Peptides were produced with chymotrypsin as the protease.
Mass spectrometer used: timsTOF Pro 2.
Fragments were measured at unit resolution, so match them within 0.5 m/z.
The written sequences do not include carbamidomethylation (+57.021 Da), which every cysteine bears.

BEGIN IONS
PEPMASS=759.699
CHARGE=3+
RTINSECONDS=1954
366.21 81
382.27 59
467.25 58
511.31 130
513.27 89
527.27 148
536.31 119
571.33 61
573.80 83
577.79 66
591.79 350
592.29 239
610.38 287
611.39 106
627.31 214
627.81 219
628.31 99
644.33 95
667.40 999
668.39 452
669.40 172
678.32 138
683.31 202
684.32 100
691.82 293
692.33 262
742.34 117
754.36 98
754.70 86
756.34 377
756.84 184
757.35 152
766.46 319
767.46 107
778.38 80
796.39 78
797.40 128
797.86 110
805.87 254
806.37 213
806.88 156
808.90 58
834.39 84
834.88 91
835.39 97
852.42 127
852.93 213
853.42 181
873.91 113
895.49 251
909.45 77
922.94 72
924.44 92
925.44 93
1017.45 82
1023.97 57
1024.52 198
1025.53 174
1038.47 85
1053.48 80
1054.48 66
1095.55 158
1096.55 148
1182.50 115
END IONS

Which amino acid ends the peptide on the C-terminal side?
Leucine or isoleucine (L/I)

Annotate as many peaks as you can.
b3: 366.21
y3: 382.27
b4: 467.25
y4: 511.31
b10++: 527.27
b11++: 591.79
y5: 610.38
y5 isotope: 611.39
b12++: 627.31
y6: 667.40
y6 isotope: 668.39
b6: 683.31
b6 isotope: 684.32
b13++: 691.82
b14++: 756.34
y7: 766.46
y7 isotope: 767.46
b7-H2O: 778.38
b7: 796.39
y15++: 797.86
b15++: 805.87
b16++: 834.39
b8-H2O: 835.39
b8: 853.42
y8: 895.49
b9: 924.44
b19++: 1017.45
y9: 1024.52
b10: 1053.48
b10 isotope: 1054.48
y10: 1095.55
b11: 1182.50

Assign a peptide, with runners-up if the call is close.
EHVTSEIGAEEAEEVGVEHLL (confidence 99%)

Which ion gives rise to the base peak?
The peak at m/z 667.40 comes from y6, that is, the last 6 residues (GVEHLL), charge 1+.

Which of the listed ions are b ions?
b3, b4, b6, b7, b8, b9, b10, b11, b12, b13, b14, b15, b16 and b19.

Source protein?
26S proteasome non-ATPase regulatory subunit 7 (PSMD7, P51665), residues 156 to 176.